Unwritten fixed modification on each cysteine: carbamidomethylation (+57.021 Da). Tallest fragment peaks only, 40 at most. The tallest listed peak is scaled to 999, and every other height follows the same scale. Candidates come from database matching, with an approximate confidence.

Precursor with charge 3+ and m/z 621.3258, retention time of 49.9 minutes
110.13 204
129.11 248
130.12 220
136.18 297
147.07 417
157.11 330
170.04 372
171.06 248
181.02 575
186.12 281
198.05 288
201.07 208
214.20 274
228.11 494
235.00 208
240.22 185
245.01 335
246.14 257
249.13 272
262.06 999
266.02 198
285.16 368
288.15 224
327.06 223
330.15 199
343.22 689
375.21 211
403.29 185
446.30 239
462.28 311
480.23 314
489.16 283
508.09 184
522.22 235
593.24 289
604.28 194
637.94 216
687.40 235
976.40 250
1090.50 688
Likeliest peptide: NM(ox)INVALNN(-nh3)GTLQHPVK
Reliability: long shot
Runners-up: NM(ox)INVALNNGTLQ(-nh3)HPVK (long shot); NM(ox)INVALN(-nh3)NGTLQHPVK (long shot)
Precursor neutral mass: 1860.956 Da
Peak annotations, taking the likeliest candidate:
262.06 b2
343.22 y3
1090.50 y10
228.11 y2-H2O
147.07 y1
245.01 b2-NH3 or b4++
480.23 y4
462.28 y4-H2O
593.24 y11-H2O++
489.16 b4
246.14 y2
976.40 y9
129.11 y1-H2O
687.40 y13++
637.94 y12++
375.21 b3
110.13 imm. H
330.15 b6++

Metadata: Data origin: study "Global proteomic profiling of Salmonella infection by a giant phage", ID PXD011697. Sample from Salmonella phage SPN3US. Experimental condition: material: cells; medium: M9CA medium with glucose. Proteins were digested with trypsin. Instrument for these spectra: Orbitrap Fusion Lumos. Fragments were measured at unit resolution, so match them within 0.5 m/z.